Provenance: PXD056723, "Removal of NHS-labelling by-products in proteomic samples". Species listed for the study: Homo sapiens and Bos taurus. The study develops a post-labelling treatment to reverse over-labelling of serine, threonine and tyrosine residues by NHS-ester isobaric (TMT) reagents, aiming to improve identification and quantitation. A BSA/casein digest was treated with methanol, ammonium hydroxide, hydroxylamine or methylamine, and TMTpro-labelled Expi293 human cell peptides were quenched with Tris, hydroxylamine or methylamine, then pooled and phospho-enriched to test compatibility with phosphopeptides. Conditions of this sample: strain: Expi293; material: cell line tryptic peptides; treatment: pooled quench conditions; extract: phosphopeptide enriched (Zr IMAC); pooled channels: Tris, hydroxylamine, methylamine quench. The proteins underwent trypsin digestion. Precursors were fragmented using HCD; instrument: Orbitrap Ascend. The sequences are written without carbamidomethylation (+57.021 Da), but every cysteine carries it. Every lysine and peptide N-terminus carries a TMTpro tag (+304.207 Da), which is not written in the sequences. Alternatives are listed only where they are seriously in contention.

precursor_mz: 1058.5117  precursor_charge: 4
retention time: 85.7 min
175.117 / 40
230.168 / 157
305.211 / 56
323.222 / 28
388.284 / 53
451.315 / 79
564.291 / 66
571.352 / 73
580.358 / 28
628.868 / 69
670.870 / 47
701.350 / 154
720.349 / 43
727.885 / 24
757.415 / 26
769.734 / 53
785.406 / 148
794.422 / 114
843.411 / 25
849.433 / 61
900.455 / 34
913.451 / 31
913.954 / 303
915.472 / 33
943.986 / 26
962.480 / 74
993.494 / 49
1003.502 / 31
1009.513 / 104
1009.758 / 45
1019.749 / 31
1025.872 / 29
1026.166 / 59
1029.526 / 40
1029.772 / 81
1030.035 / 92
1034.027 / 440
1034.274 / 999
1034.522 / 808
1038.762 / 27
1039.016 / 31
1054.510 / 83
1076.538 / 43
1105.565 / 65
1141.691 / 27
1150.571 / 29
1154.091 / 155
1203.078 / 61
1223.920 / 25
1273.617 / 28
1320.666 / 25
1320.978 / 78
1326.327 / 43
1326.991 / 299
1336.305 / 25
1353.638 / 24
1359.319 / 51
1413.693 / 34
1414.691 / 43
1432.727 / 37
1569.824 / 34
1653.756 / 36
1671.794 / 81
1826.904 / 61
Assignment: GSDASWKNDQEPPPEALDFS[Phospho]DDEKEK
Conf.: 99%
Molecular formula: C157[13C]28H285N36[15N]8O65P
Bonds covered: 12 of 25
Order not fixed by the main ion series: G1-D3, A4-K7, P13-D18, F19-D21, E23-K24
Fragment matches:
y1: 451.315
y2: 580.358
y4: 1141.691
y4 2+: 571.352
y5 2+: 628.868
y8 2+: 843.411
y15 2+: 1203.078
b3: 564.291
b7 2+: 670.870
b8 2+: 727.885
b9 2+: 785.406
b10 2+: 849.433
b11: 1826.904
b11 2+: 913.954
b12 2+: 962.480
b18 2+: 1273.617
y8-H3PO4 2+: 794.422
y11-H3PO4 2+: 943.986
y14-H3PO4 2+: 1105.565
y15-H3PO4 2+: 1154.091
b16-H2O 2+: 1150.571
precursor-H3PO4 4+: 1034.027
tag ion: 305.211
precursor-H3PO4 4+ iso1: 1034.274
precursor-H3PO4 4+ iso2: 1034.522